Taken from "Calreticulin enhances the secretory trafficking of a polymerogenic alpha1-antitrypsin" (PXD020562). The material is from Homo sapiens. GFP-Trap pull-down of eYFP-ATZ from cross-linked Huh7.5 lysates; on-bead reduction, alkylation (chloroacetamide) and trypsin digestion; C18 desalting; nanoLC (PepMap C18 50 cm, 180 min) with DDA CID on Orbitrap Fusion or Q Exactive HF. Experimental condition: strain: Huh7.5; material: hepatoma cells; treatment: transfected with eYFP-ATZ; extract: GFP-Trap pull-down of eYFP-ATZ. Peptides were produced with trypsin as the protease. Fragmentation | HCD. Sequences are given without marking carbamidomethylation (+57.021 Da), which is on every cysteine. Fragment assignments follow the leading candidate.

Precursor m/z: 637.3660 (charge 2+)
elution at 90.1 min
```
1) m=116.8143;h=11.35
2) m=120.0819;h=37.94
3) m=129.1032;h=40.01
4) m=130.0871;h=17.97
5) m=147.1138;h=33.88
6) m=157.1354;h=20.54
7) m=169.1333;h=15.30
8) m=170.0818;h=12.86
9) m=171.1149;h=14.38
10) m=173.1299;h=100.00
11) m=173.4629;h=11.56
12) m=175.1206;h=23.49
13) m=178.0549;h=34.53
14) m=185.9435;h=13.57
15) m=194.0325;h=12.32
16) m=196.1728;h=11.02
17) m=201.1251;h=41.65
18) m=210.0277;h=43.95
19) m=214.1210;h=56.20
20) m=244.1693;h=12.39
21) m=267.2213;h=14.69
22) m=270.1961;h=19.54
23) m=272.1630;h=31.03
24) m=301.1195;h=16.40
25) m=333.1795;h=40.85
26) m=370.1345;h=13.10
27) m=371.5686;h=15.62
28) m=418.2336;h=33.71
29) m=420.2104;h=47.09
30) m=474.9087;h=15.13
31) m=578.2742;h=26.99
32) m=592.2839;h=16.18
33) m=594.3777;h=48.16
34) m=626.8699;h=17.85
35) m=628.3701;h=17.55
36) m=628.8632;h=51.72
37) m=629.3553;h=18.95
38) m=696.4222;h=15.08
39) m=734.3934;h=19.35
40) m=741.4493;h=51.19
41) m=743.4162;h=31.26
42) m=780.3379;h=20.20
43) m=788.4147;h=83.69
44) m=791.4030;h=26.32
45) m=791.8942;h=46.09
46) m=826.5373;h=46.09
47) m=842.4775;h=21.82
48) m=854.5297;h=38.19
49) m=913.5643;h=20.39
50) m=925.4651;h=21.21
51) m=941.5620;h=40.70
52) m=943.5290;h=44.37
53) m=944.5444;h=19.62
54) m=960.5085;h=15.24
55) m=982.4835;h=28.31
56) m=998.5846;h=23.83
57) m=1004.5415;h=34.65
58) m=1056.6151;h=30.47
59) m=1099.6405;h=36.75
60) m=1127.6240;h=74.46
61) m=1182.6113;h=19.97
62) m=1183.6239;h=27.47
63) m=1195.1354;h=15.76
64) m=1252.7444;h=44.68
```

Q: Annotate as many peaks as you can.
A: y_1+ +K 147.1138, y_3+ +GE 333.1795, y_4+ +S 420.2104, y_9+ 1004.5415, b_2+ +RL 270.1961, b_5+ +PLN 594.3777, b_6+ +F 741.4493, b_7+ +L 854.5297, b_8+ +S 941.5620, b_9+ +G 998.5846, b_10+ +E 1127.6240, y_1-H2O+ 129.1032, y_1-NH3+ 130.0871, y_10-H2O+ 1099.6405, a_7+ 826.5373, a_8+ 913.5643, p-H2O++ 628.3701, p-NH3++ 628.8632, imm. F 120.0819

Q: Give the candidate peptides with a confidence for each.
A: RLPLNFLSGEK
Probability correct: 0.99